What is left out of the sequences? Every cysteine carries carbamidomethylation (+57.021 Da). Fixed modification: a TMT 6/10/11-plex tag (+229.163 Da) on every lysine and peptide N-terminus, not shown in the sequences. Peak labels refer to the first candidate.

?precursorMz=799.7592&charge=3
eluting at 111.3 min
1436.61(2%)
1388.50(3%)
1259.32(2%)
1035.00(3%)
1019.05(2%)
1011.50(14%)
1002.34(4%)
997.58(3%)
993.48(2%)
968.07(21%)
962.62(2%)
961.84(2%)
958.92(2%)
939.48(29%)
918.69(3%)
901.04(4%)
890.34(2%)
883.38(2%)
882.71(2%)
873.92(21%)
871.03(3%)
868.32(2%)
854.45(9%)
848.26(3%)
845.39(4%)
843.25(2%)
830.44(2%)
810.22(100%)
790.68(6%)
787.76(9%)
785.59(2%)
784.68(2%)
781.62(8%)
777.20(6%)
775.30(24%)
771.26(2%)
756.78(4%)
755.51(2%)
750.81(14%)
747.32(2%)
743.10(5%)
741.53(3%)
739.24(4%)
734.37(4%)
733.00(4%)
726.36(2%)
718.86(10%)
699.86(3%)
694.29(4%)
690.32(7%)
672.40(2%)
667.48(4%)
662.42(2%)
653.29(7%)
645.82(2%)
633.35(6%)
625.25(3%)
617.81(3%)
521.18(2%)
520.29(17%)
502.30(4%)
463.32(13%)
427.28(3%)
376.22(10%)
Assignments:
* 376.22 = y1
* 463.32 = y2
* 502.30 = y3-H2O
* 520.29 = y3
* 521.18 = y3 M+1
* 625.25 = b3
* 633.35 = y4
* 653.29 = b10-H2O(2+)
* 662.42 = b10(2+)
* 690.32 = y5
* 694.29 = a4
* 718.86 = b11(2+)
* 726.36 = b12-H3PO4(2+)
* 739.24 = b5-H3PO4
* 775.30 = b12(2+)
* 830.44 = y7-H2O
* 845.39 = b14-H2O(2+)
* 854.45 = b14(2+)
* 873.92 = b15-H2O(2+)
* 939.48 = b7-H3PO4 or b16(2+)
* 968.07 = b17(2+)
* 1011.50 = b18(2+)
* 1436.61 = b11
Sequence: S[Phospho]IDPDSIQSALLASGLGSK (tentative); or SIDPDSIQS[Phospho]ALLASGLGSK (doubtful); or SIDPDS[Phospho]IQSALLASGLGSK (doubtful)
Species: Homo sapiens
Measured neutral mass: 2396.256 Da

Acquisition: Species sampled: Homo sapiens. Conditions of this sample: strain: HEK293T; material: cells; extract: phosphopeptide enrichment (Fe-NTA); fraction: 1. The proteins were cleaved with trypsin. The measurements used Orbitrap Fusion Lumos as the mass spectrometer and CID for fragmentation. Fragment masses are of low resolution, good to about 0.5 m/z.